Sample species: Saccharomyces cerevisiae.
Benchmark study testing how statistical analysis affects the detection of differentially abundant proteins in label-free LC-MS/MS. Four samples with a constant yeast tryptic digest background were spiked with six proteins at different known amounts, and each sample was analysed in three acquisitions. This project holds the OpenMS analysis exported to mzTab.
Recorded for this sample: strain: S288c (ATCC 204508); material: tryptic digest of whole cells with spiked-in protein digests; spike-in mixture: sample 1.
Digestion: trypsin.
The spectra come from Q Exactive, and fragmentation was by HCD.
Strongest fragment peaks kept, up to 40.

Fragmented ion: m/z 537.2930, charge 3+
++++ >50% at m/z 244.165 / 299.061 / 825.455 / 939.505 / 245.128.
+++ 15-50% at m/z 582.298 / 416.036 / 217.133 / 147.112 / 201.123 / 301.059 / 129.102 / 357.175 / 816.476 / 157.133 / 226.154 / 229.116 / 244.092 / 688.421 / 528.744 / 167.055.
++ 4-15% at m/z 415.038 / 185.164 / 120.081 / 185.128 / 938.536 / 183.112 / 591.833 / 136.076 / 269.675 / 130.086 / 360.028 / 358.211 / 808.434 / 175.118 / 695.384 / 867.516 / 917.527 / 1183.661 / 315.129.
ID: LDQAPFIPNVRDPK (prob. 99%)
Mods: none
Elemental formula: C73H116N20O21
Calculated monoisotopic mass: 1608.8624 Da
Mass error: -3.2 ppm
Matched intensity: 45%
Cleavages seen: 7 of 13
From protein: Transcription elongation factor SPT6 (SPT6, P23615)
Taxon: Saccharomyces cerevisiae
Measured neutral mass: 1608.857 Da
Residues the ladder does not order: L1-D2, P5-F6, P8-D12
Peak identities: 244.165 is y2 | 825.455 is y7 | 582.298 is internal-PNVRD | 147.112 is y1 | 201.123 is a2 | 129.102 is y1-H2O | 357.175 is b3 | 226.154 is y2-H2O | 229.116 is b2 | 120.081 is immonium F | 938.536 is y8 | 591.833 is y10^2 | 130.086 is y1-NH3 | 358.211 is internal-PFI | 808.434 is y7-NH3 | 315.129 is internal-DQA